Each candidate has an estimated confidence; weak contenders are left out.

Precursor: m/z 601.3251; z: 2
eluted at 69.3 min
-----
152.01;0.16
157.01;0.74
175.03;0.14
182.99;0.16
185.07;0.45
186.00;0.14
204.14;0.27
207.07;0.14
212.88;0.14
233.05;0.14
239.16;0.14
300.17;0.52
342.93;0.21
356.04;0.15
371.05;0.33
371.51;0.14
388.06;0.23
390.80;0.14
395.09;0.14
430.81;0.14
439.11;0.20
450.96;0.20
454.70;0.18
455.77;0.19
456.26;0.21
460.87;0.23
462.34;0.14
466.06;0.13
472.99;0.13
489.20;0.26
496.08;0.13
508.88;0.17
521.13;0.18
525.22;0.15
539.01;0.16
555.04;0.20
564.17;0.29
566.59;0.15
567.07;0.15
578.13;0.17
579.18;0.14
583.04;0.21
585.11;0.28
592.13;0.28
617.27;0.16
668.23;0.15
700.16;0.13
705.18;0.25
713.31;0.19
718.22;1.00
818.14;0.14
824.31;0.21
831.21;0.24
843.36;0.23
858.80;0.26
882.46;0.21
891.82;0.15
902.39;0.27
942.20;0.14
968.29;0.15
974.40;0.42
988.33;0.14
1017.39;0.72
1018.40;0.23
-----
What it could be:
1. ALDALTQGEVGK (prob. 99%)
Elemental formula: C51H88N14O19
Calculated monoisotopic mass: 1200.6350 Da
Error: +0.5 ppm
Explained intensity: 40%
Bonds covered: 7 of 11
Species: Cupriavidus necator
Residues whose order the peaks leave open: A1-L2, G8-V10, G11-K12
Annotation:
m/z 204.14: y2
m/z 489.20: y5
m/z 617.27: y6
m/z 718.22: y7
m/z 831.21: y8
m/z 902.39: y9
m/z 1017.39: y10
m/z 185.07: b2
m/z 300.17: b3
m/z 371.05: b4
m/z 713.31: b7
m/z 157.01: a2
m/z 456.26: a5
m/z 592.13: parent-H2O²⁺
m/z 1018.40: y10 13C

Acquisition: The biological source of the sample is Cupriavidus necator H16. Protease for the digest: trypsin. Mass spectrometer: Orbitrap Fusion Lumos. The fragment scans are low resolution (about ±0.5 m/z).